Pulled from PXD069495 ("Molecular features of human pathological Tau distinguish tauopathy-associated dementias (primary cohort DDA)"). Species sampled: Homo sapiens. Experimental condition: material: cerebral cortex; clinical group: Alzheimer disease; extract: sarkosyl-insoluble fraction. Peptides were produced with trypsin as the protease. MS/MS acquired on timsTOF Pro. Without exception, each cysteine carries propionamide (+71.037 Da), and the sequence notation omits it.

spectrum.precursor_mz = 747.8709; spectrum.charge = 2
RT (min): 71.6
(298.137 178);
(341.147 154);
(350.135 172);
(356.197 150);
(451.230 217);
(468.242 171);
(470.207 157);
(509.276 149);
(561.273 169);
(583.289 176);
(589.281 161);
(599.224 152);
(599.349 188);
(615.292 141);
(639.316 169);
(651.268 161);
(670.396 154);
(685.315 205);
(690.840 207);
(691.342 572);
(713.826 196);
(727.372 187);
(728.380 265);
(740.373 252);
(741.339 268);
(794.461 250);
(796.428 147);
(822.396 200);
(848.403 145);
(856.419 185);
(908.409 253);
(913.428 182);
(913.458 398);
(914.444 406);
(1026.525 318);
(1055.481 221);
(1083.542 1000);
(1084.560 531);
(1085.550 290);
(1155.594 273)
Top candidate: GGPEAGLGEYLFER
How sure: very high, 99%
Also possible: none in contention
Modified residues: none
Calculated mass: 1493.7151 Da
Precursor error: +8.1 ppm
Matched intensity: 32%
Cleavages seen: 8 of 13
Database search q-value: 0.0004
From protein: Ferritin light chain (FTL, P02792)
Residues: 156-169
Specificity: one end was not made by the enzyme
Fragment matches: PEA internal at 298.137, b(4) at 341.147, GEY internal at 350.135, y(3) at 451.230, PEAGL internal at 468.242, b(8) at 639.316, y(12)^2 at 690.840, y(5) at 727.372, y(6) at 856.419, y(7) at 913.428, y(8) at 1026.525, y(9) at 1083.542